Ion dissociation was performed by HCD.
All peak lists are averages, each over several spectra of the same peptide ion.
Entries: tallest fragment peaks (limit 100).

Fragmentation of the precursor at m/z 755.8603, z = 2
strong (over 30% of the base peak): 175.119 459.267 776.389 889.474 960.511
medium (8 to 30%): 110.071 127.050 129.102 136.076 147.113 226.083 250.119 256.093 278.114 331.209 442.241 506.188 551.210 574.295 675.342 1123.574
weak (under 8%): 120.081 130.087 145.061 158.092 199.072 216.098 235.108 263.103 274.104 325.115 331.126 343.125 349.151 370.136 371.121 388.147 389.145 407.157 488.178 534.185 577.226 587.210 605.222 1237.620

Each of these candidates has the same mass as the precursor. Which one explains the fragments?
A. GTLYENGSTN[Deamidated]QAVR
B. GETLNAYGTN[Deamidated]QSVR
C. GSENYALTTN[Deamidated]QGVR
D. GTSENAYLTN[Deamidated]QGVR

C fits best. Count of matched b and y ions: 2 for A, 1 for B, 14 for C and 5 for D.

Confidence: almost certain
What each peak is: 175.119 = y1 +R, 331.209 = y3 +GV, 459.267 = y4 +Q, 574.295 = y5 +N[Deamidated], 675.342 = y6 +T, 776.389 = y7 +T, 889.474 = y8 +L, 960.511 = y9 +A, 1123.574 = y10 +Y, 1237.620 = y11 +N, 145.061 = b2 +GS, 274.104 = b3 +E, 388.147 = b4 +N, 551.210 = b5 +Y, 158.092 = y1-NH3, 442.241 = y4-NH3, 127.050 = b2-H2O, 256.093 = b3-H2O, 370.136 = b4-H2O, 371.121 = b4-NH3, 534.185 = b5-NH3, 605.222 = b6-NH3, 235.108 = internal YA, 250.119 = internal NY-CO, 278.114 = internal NY, 331.126 = internal SEN, 349.151 = internal NYA, 389.145 = internal ENY-H2O, 407.157 = internal ENY, 136.076 = Imm-Y